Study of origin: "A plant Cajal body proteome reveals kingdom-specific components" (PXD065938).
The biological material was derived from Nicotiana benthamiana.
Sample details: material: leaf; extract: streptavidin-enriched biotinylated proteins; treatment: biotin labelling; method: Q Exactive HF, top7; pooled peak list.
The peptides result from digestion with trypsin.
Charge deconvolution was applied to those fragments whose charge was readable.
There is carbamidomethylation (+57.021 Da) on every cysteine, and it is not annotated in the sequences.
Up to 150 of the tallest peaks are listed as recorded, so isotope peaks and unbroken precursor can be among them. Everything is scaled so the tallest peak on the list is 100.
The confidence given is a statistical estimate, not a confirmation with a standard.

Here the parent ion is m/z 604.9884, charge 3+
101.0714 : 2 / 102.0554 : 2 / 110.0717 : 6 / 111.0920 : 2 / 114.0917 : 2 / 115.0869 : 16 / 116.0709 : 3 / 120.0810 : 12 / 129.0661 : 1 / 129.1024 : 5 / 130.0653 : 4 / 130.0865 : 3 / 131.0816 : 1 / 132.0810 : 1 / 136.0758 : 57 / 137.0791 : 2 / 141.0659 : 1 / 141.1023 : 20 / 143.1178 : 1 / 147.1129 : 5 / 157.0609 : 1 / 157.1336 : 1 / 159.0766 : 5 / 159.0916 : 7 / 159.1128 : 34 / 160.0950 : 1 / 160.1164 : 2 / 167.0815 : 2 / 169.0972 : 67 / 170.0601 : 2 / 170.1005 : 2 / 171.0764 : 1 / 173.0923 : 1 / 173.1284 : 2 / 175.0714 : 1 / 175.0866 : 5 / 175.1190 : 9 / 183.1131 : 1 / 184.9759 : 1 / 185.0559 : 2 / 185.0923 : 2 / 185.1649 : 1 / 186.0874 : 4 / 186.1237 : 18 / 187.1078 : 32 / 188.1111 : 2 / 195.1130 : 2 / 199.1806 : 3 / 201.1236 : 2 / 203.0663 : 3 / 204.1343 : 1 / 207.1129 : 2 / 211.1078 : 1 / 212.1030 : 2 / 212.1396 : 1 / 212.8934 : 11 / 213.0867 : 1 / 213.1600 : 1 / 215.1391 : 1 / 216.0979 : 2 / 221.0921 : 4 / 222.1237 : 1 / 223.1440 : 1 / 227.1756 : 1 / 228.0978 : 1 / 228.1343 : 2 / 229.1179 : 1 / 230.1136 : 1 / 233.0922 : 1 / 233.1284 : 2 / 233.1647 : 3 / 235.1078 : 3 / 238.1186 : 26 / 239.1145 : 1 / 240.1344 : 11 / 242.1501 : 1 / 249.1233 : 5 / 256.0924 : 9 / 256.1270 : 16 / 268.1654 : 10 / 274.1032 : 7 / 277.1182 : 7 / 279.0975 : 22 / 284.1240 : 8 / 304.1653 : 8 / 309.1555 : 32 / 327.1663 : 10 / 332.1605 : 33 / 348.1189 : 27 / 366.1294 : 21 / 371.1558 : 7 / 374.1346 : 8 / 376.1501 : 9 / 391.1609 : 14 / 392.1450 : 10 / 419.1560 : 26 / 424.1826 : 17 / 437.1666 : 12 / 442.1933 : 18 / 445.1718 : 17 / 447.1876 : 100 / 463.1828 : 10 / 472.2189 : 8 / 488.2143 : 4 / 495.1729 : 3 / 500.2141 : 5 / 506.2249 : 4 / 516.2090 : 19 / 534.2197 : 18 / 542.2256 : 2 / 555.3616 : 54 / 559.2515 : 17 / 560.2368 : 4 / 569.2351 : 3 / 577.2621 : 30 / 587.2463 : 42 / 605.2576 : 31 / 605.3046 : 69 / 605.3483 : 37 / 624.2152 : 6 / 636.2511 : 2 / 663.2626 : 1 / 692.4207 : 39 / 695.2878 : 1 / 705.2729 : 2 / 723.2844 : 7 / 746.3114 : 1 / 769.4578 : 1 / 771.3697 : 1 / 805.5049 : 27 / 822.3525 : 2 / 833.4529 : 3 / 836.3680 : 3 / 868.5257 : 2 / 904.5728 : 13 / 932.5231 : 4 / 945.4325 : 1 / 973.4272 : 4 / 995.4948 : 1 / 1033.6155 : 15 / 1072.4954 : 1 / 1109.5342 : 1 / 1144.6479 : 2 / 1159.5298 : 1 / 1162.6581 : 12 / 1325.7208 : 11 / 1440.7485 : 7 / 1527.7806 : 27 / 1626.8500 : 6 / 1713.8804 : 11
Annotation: immonium E 102.0554, immonium H 110.0717, immonium Y 136.0758, immonium Y 13C 137.0791, a2 159.1128, a2 13C 160.1164, b2-H2O 169.0972, b2-H2O 13C 170.1005, y1 175.1190, b2 187.1078, b2 13C 188.1111, b3-H2O 268.1654, internal SDY-H2O 348.1189, internal SDY 366.1294, internal SDYE 495.1729, y5 555.3616, y6 692.4207, y7 805.5049, y8 904.5728, y9 1033.6155, y10-H2O 1144.6479, y10 1162.6581, y11 1325.7208, y12 1440.7485, y13 1527.7806, y14 1626.8500, y15 1713.8804
Putative IDs: {"VSVSDYEEVLHPLGIR": "99%"}
Elemental formula: C81H129N21O26
Monoisotopic mass: 1811.9418 Da
Precursor neutral mass: 1811.943 Da